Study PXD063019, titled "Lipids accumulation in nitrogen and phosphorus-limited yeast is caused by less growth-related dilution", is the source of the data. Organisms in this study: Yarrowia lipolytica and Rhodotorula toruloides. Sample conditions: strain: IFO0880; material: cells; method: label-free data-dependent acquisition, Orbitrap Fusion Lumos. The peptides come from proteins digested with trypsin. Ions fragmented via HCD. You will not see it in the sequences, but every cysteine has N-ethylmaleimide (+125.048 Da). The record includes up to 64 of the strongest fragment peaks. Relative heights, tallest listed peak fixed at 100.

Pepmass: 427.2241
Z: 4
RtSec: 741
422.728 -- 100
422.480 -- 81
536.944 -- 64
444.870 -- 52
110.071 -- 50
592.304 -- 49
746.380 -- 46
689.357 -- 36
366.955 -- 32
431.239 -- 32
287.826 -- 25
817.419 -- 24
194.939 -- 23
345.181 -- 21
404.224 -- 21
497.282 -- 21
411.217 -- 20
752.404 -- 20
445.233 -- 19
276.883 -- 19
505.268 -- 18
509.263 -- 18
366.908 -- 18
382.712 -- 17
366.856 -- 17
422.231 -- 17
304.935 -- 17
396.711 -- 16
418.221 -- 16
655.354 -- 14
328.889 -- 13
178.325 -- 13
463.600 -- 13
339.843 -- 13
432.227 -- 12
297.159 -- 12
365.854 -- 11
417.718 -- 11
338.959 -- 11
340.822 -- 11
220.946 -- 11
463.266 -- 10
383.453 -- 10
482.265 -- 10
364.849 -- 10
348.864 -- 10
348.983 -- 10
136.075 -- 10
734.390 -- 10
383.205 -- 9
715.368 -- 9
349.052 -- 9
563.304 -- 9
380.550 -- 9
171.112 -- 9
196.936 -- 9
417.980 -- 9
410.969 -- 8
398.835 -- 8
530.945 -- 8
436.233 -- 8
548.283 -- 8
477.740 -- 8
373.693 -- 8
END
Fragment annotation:
- Imm-H, 110.071
- a2, 171.112
- b9^3, 297.159
- b11^3, 339.843
- y6^2, 345.181
- y7^2, 373.693
- y3, 404.224
- b9-H2O^2, 436.233
- b9^2, 445.233
- y9^2, 477.740
- y4, 505.268
- b11^2, 509.263
- y16^3, 536.944
- y5, 592.304
- y6, 689.357
- b8-H2O, 734.390
- y7, 746.380
- b8, 752.404
- y8, 817.419
Sequence: PTARPAASHAGPSTQTR
Conf.: very high
Mods: none; Chemical formula: C70H116N26O24; Error: +1.0 ppm; Backbone bonds with an ion: 8 of 16